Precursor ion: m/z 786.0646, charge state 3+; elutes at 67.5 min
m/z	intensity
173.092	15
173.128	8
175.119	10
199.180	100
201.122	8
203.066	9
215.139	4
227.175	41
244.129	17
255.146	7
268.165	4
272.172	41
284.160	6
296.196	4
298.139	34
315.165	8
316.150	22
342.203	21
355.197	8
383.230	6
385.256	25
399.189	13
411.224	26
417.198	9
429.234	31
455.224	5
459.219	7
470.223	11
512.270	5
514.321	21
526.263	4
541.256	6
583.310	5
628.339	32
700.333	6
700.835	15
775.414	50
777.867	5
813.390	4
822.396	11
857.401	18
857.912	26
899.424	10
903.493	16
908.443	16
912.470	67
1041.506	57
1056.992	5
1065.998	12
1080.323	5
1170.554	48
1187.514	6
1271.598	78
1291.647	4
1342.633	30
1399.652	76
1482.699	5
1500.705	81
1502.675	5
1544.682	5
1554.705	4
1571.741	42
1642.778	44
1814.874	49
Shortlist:
#1 LLDSLTAAATGATEEHFNELPR 99%
Modifications: none
Calculated monoisotopic mass: 2355.1707 Da
Matched intensity: 84%
Bonds covered: 19 of 21
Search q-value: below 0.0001
Precursor neutral mass: 2355.172 Da
Order taken from the database: N18-E19
Ion assignments:
| m/z | ion |
|---|---|
| 173.092 | int TA |
| 173.128 | int SL-CO |
| 175.119 | y1 |
| 199.180 | a2 |
| 201.122 | int SL |
| 203.066 | int DS |
| 215.139 | int LT |
| 227.175 | b2 |
| 244.129 | int TAA |
| 255.146 | y2-NH3 |
| 272.172 | y2 |
| 298.139 | int LDS-H2O |
| 315.165 | int TAAA |
| 316.150 | int LDS |
| 342.203 | b3 |
| 385.256 | y3 |
| 411.224 | b4-H2O |
| 417.198 | int DSLT |
| 429.234 | b4 |
| 628.339 | y5 |
| 700.333 | y12++ |
| 775.414 | y6 |
| 777.867 | y14-NH3++ |
| 813.390 | y15-NH3++ |
| 857.401 | y16++ |
| 899.424 | y17-NH3++ |
| 912.470 | y7 |
| 1041.506 | y8 |
| 1056.992 | y20-NH3++ |
| 1170.554 | y9 |
| 1271.598 | y10 |
| 1342.633 | y11 |
| 1399.652 | y12 |
| 1482.699 | y13-H2O |
| 1500.705 | y13 |
| 1554.705 | y14-NH3 |
| 1571.741 | y14 |
| 1642.778 | y15 |
| 1814.874 | y17 |

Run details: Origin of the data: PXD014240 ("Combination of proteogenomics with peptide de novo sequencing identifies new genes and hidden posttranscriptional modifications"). The sample is from Sordaria macrospora. Proteins were cut into peptides with trypsin.